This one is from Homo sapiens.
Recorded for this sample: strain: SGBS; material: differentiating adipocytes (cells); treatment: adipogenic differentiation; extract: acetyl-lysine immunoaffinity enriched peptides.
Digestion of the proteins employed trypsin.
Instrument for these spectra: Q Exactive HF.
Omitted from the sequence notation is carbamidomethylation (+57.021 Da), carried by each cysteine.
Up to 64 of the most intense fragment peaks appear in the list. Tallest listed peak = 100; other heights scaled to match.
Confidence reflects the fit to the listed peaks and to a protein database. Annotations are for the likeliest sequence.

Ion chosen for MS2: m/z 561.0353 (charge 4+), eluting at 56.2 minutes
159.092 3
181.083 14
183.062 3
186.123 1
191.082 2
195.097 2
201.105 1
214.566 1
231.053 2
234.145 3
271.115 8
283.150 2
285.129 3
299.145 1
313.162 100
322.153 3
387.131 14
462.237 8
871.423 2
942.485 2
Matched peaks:
ion	m/z
y2 +SK	234.145
y4 +PM	462.237
y7 +YFV	871.423
y8 +A	942.485
a2	322.153
W immonium	159.092
Best match: YWGTATTGKPHVAYFVPMSK - tentative, 60%; or other - tentative, 40%